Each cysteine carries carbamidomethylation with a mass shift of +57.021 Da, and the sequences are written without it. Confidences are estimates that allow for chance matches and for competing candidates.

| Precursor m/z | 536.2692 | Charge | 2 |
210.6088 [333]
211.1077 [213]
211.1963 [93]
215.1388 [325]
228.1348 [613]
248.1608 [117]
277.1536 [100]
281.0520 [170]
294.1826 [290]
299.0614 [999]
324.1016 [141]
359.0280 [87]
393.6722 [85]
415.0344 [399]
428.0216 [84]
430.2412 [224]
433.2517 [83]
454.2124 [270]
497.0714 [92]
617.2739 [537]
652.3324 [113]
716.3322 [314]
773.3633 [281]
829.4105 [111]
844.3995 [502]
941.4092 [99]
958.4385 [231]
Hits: {"INAGVYCFK": 0.99}
Modified residues: only the fixed ones
Chemical formula: C49H74N12O13S
Calculated monoisotopic mass: 1070.5219 Da
Bond coverage: 7 of 8
Measured neutral mass: 1070.524 Da
Matched peaks: 294.1826: y2 +FK | 454.2124: y3 +C | 617.2739: y4 +Y | 716.3322: y5 +V | 773.3633: y6 +G | 844.3995: y7 +A | 958.4385: y8 +N | 228.1348: b2 +IN | 277.1536: y2-NH3 | 941.4092: y8-NH3 | 211.1077: b2-NH3 | 324.1016: internal YC

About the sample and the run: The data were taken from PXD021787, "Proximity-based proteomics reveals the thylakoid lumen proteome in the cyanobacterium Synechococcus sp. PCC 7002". The study covers Synechococcus sp. and Picosynechococcus sp. PCC 7002. Sample details: strain: PCC 7002; material: cells; medium: A+ medium, 37 °C, continuous light; treatment: biotin-phenol 2.5 mM 30 min then H2O2 10 mM 1 min (APEX2 labelling); extract: streptavidin enrichment of biotinylated proteins, on-bead trypsin digest. Digestion was done with trypsin. The measurements were made on Q Exactive HF-X. These are deconvoluted peaks, so an ion of higher charge, the precursor included, can appear at its 1+ m/z.